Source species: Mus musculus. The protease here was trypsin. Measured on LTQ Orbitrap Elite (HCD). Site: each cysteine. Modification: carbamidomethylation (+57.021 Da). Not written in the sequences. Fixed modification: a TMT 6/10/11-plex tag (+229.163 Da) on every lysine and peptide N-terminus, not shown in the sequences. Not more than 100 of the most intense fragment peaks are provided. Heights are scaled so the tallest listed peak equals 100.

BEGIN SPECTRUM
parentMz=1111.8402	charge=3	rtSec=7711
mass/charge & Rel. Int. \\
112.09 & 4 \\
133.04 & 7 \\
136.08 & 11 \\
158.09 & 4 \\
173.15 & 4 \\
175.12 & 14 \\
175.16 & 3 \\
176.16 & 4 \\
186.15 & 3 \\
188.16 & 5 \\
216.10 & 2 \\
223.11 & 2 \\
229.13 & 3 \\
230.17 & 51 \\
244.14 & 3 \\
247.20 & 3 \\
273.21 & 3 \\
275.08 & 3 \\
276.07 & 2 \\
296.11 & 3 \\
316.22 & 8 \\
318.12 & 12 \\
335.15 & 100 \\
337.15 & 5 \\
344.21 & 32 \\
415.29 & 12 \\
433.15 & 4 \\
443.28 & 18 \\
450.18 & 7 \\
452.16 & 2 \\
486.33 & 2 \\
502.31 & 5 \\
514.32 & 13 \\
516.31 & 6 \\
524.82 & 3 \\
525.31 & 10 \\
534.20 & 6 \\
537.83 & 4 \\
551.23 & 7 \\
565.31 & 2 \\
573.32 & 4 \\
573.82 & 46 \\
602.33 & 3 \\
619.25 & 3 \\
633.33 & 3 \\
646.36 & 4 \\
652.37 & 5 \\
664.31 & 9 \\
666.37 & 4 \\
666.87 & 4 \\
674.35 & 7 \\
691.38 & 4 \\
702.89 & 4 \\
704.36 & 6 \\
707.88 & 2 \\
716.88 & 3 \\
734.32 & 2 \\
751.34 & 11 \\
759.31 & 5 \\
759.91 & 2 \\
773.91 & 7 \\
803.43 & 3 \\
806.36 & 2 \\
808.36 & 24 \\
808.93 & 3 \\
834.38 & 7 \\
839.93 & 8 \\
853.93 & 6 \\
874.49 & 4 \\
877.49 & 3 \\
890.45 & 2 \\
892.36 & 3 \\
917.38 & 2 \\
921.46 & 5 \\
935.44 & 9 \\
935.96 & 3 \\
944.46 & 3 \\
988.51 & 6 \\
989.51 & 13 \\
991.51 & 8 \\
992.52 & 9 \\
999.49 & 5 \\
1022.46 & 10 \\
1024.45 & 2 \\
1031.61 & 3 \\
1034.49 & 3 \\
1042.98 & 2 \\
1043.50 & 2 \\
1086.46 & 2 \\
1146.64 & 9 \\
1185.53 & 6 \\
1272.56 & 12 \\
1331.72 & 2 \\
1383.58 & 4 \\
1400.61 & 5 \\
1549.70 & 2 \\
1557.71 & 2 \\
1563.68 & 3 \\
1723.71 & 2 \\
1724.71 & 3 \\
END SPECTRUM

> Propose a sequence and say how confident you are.
NVACKN[+0.9840]GQTNCYQSYSTM[+15.9949]SITDCR
Probability: 99%
Competing matches: none in contention

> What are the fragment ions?
112.09: imm R-NH3 | 133.04: imm C(cam) | 136.08: imm Y | 158.09: y(1)-NH3 | 175.12: y(1) | 216.10: int(TN) | 230.17: tag ion | 275.08: int(NC) | 276.07: int(DC) | 316.22: a(1) | 318.12: y(2)-NH3 | 335.15: y(2) | 344.21: b(1) | 415.29: a(2) | 433.15: y(3)-NH3 | 443.28: b(2) | 450.18: y(3) | 452.16: int(CYQ) | 486.33: a(3) | 514.32: b(3) | 516.31: b(5)++ | 534.20: y(4)-NH3 | 551.23: y(4) | 565.31: b(6)-NH3++ | 573.82: b(6)++ | 602.33: b(7)++ | 633.33: int(CKN[+0.9840]) | 646.36: a(4) | 664.31: y(5) | 666.37: b(8)++ | 666.87: b(8)++ 13C | 674.35: b(4) | 704.36: int(ACKN[+0.9840]) | 707.88: b(9)-H2O++ | 716.88: b(9)++ | 734.32: y(6)-NH3 | 751.34: y(6) | 773.91: b(10)++ | 834.38: y(7)-CH4SO | 853.93: b(11)++ | 999.49: b(13)++ | 1022.46: y(9)-CH4SO | 1031.61: b(5) | 1034.49: b(14)-NH3++ | 1086.46: y(9) | 1146.64: b(6) | 1185.53: y(10)-CH4SO | 1272.56: y(11)-CH4SO | 1331.72: b(8) | 1400.61: y(12)-CH4SO | 1563.68: y(13)-CH4SO | 1723.71: y(14)-CH4SO | 1724.71: y(14)-CH4SO 13C

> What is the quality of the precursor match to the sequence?
Calculated m/z: 1111.8385; error: +1.6 ppm.